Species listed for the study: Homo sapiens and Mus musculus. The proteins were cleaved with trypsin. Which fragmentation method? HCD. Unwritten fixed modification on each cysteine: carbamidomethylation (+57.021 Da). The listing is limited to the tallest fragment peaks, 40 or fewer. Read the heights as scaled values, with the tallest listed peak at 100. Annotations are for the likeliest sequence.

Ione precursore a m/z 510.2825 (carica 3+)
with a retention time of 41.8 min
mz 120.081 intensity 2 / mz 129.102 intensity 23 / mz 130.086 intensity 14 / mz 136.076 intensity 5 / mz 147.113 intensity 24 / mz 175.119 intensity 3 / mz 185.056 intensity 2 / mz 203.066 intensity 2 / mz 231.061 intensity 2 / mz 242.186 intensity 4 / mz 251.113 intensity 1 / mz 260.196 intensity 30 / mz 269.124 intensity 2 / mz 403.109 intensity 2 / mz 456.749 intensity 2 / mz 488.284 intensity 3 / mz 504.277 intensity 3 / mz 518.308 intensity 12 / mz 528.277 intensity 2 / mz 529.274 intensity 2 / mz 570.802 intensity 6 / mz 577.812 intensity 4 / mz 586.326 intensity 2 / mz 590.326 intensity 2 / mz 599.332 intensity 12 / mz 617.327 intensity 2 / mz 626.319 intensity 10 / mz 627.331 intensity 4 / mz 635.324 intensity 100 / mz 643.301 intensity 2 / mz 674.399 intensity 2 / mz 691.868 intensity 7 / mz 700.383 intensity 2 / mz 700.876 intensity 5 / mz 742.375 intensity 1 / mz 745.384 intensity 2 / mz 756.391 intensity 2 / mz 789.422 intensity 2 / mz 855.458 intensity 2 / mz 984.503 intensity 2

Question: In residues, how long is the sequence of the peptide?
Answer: Number of residues: 12.

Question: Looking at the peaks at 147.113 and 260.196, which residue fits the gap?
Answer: A gap of 113.083 fits leucine or isoleucine (L/I), residue mass 113.084.

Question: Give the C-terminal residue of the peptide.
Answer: The residue is lysine (K).

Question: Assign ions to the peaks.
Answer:
147.113	y1 +K
260.196	y2 +L
528.277	b4
756.391	b6 +VE
456.749	b7++ +R
577.812	b9++ +LE
635.324	b10++ +D
691.868	b11++ +L
129.102	y1-H2O
130.086	y1-NH3
242.186	y2-H2O
269.124	b2-NH3
626.319	b10-H2O++
504.277	precursor-H2O+++

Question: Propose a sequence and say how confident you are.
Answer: ERELVERLEDLK
Conf.: 0.99

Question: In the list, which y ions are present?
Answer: y1 and y2.

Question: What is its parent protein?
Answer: Calcium uniporter protein, mitochondrial (Mcu, Q3UMR5, Mus musculus), residues 199 to 210.